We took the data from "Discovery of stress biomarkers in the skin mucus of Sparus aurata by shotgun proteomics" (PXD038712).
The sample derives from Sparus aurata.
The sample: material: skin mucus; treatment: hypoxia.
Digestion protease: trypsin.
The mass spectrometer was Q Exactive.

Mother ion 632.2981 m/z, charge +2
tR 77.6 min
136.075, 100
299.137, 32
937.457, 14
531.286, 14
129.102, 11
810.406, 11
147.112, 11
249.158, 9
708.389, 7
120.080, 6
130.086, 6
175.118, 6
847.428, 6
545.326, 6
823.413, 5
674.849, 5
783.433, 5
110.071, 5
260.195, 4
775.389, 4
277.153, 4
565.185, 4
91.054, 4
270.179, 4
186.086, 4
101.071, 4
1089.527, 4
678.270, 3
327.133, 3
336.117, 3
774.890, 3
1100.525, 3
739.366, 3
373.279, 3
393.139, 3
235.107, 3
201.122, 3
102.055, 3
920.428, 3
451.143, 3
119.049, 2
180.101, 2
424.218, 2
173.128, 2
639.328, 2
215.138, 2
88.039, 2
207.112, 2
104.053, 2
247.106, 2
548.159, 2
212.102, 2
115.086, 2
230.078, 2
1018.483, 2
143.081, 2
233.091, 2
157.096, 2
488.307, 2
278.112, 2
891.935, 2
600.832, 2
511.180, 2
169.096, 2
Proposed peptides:
#1 YYNDYGDIIK: 0.99
Modified residues: none | Elemental formula: C59H82N12O19 | Intensity explained: 59% | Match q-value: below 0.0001 | Observed mass: 1262.582 Da
Labelled peaks:
ion	m/z
y1	147.112
y2	260.195
y3	373.279
y4	488.307
y5	545.326
y6	708.389
y7	823.413
y8	937.457
y9	1100.525
b2	327.133
y1-H2O	129.102
y1-NH3	130.086
y8-NH3	920.428
a2	299.137
int. ND	230.078
int. YN	278.112
int. DYG	336.117
int. YND	393.139
int. DYGD	451.143
imm. D	88.039
imm. Y	136.075